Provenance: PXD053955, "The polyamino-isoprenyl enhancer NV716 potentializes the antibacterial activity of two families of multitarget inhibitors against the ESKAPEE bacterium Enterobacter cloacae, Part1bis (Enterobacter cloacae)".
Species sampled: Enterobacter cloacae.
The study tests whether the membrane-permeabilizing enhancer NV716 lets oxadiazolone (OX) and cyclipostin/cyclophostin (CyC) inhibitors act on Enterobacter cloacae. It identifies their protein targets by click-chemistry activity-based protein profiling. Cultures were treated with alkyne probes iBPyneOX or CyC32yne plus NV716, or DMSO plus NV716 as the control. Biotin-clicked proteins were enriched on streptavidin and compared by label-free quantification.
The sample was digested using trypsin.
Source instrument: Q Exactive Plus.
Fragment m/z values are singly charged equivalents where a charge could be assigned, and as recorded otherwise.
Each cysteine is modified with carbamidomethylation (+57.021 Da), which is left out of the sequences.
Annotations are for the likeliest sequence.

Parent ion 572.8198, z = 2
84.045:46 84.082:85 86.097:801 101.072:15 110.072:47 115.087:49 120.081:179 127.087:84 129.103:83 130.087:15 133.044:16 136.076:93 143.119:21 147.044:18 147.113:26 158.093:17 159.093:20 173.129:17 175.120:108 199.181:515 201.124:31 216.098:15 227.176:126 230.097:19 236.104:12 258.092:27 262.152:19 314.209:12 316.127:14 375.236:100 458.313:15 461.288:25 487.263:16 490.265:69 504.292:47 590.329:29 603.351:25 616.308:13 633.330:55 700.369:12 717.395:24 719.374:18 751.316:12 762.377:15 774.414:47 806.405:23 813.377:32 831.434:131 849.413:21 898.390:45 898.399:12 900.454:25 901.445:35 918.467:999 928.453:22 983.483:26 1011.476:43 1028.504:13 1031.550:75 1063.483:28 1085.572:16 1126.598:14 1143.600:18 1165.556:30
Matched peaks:
86.097  imm L/I
158.093  y1-NH3
173.129  int(IS-CO)
175.120  y1
199.181  a2
201.124  int(IS)
227.176  b2
262.152  y2
314.209  b3
316.127  int(SGGN)
375.236  y3
490.265  y4
603.351  y5
700.369  y6-NH3
717.395  y6
774.414  y7
831.434  y8
900.454  y9-H2O
901.445  y9-NH3
918.467  y9
1031.550  y10
ID: IISGGNIDLSR
Confidence: 99%
Chemical formula: C48H85N15O17 | Calculated monoisotopic mass: 1143.6248 Da | Mass error: +0.2 ppm | Share of listed intensity explained: 69% | Bonds covered: 10 of 10 | Cleavage: one end was not made by the enzyme | Order taken from the database: none